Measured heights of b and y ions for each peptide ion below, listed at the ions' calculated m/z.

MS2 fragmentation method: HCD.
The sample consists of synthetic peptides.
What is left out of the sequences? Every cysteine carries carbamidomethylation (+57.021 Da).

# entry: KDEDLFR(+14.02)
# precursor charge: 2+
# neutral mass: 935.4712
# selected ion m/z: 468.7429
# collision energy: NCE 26
MZ|I|ion
189.135|13|y1
244.129|9|b2
336.203|8|y2
373.172|3|b3
449.287|29|y3
488.199|8|b4
564.314|18|y4
601.283|1|b5
693.357|38|y5
748.351|2|b6
808.384|100|y6

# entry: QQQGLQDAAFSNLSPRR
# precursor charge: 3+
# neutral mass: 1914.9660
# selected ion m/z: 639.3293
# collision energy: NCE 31
MZ|I|ion
175.119|8|y1
257.124|15|b2
258.156|1|y4²⁺
371.720|2|y6²⁺
415.236|4|y7²⁺
428.273|2|y3
488.770|6|y8²⁺
515.305|3|y4
524.288|12|y9²⁺
559.807|50|y10²⁺
617.320|49|y11²⁺
681.350|74|y12²⁺
737.892|24|y13²⁺
766.402|100|y14²⁺
829.464|2|y7
830.432|65|y15²⁺
894.461|2|y16²⁺

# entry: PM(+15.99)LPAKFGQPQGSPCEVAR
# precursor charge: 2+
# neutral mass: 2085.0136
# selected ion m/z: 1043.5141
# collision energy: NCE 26
MZ|I|ion
175.119|15|y1
245.095|33|b2
345.224|7|y3
358.180|30|b3
526.269|8|b5
654.364|14|b6
731.350|20|y6
801.433|18|b7
864.928|88|y16²⁺
875.404|10|y8
921.470|38|y17²⁺
986.513|45|b9
1100.515|100|y10
1285.595|54|y12
1355.678|14|b13
1432.664|54|y13
1560.759|9|y14
1631.796|12|y15
1728.849|19|y16
1741.804|9|b16

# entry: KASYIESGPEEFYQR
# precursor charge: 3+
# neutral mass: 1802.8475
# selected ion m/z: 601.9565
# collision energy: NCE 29
MZ|I|ion
175.119|26|y1
200.139|4|b2
233.624|2|y3²⁺
282.163|2|b5²⁺
287.171|4|b3
303.178|28|y2
307.158|7|y4²⁺
346.684|4|b6²⁺
390.200|2|b7²⁺
418.711|2|b8²⁺
450.235|26|b4
466.241|73|y3
467.237|20|b9²⁺
484.727|87|y7²⁺
513.238|12|y8²⁺
531.759|4|b10²⁺
556.754|4|y9²⁺
563.319|44|b5
596.280|7|b11²⁺
613.309|100|y4
669.814|2|b12²⁺
692.361|28|b6
742.352|90|y5
779.393|13|b7
836.415|56|b8
871.394|46|y6
933.468|2|b9
968.447|33|y7
1025.469|12|y8
1062.510|16|b10
1112.501|12|y9
1191.553|11|b11
1241.543|2|y10
1338.621|2|b12

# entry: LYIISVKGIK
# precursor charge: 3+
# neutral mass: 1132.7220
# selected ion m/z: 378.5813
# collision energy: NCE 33
MZ|I|ion
147.113|16|y1
159.113|5|y3²⁺
260.197|3|y2
277.155|31|b2
316.211|6|y6²⁺
317.218|39|y3
372.753|10|y7²⁺
390.239|2|b3
429.295|6|y8²⁺
445.313|34|y4
503.323|2|b4
544.382|16|y5
631.414|100|y6
744.498|72|y7
857.582|6|y8

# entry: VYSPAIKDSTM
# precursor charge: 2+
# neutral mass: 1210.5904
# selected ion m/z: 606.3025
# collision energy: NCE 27
MZ|I|ion
150.058|13|y1
251.106|11|y2
263.139|62|b2
350.171|35|b3
431.721|62|y8²⁺
475.237|50|y9²⁺
518.261|1|b5
556.768|2|y10²⁺
581.260|19|y5
631.345|2|b6
694.344|18|y6
765.381|18|y7
862.434|100|y8
949.466|86|y9
961.499|2|b9
1062.547|3|b10
1112.529|8|y10

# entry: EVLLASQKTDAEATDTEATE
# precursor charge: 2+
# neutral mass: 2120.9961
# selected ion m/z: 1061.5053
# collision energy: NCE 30
MZ|I|ion
229.118|70|b2
249.108|16|y2
342.202|100|b3
455.286|52|b4
526.324|44|b5
550.235|7|y5
613.356|9|b6
643.335|27|b12²⁺
678.854|13|b13²⁺
729.378|12|b14²⁺
741.414|17|b7
786.891|38|b15²⁺
869.509|6|b8
937.455|17|b18²⁺
970.557|24|b9
1085.584|32|b10
1156.621|34|b11
1285.663|46|b12
1356.701|29|b13
1457.748|11|b14
1572.775|15|b15
1596.687|12|y15
1667.724|8|y16

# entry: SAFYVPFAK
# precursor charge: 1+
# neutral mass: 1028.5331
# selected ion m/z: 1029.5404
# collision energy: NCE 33
MZ|I|ion
147.113|2|y1
159.076|1|b2
218.150|16|y2
306.145|47|b3
365.218|7|y3
462.271|100|y4
469.208|22|b4
561.340|8|y5
568.277|5|b5
665.329|1|b6
724.403|2|y6
871.471|1|y7